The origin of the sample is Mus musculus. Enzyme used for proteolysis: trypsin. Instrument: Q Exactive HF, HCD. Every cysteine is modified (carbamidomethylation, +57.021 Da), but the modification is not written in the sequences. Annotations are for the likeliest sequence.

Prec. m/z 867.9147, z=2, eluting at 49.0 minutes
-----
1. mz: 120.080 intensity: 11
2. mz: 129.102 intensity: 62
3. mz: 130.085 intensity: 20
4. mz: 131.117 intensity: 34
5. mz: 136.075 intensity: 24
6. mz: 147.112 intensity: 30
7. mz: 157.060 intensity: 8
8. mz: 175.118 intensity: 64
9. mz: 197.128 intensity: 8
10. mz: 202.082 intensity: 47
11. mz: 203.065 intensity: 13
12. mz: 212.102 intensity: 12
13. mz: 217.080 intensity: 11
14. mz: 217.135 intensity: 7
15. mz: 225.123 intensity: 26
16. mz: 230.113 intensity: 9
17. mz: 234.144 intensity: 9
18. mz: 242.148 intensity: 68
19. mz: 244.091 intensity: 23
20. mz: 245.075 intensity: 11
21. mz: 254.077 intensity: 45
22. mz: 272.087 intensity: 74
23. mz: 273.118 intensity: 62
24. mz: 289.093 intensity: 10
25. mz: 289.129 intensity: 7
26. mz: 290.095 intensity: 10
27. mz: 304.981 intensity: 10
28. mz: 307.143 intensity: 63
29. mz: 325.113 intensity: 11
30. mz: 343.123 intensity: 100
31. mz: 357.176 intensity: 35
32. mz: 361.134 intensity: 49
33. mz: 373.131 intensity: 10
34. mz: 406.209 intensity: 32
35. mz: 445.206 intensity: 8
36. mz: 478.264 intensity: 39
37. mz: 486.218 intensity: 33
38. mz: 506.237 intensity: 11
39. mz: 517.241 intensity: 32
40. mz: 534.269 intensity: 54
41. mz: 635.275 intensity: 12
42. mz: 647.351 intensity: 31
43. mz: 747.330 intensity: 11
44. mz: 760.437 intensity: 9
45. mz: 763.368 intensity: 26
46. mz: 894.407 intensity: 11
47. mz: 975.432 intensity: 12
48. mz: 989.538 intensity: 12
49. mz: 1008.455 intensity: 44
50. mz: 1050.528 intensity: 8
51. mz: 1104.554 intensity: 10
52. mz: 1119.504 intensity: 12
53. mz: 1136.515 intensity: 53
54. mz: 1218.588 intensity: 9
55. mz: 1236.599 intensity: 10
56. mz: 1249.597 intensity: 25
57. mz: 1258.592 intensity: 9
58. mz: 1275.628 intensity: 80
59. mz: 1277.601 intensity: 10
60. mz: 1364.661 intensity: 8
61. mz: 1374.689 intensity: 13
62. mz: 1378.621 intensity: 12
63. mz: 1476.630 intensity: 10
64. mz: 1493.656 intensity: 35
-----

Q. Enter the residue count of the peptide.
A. It has 16 residues.

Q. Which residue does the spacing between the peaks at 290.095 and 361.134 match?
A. Spacing 71.039 -> alanine (A), residue mass 71.037.

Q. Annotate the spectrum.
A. 147.112: y1, 307.143: y2, 406.209: y3, 534.269: y4, 647.351: y5, 760.437: y6, 989.538: y8, 1104.554: y9, 1275.628: y11, 1374.689: y12, 203.065: b2, 290.095: b3, 361.134: b4, 129.102: y1-H2O, 130.085: y1-NH3, 289.129: y2-H2O, 517.241: y4-NH3, 1258.592: y11-NH3, 272.087: b3-H2O, 343.123: b4-H2O

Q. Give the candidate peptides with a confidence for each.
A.
1) DSSAVGNDTQLIQVCK (confident)
Likely also present: SNAVQDADSELKPFSK, charge 2, m/z 868.43; its peaks: 202.082: b2, 234.144: y2, 273.118: b3, 478.264: y4, 1236.599: y11, 1364.661: y12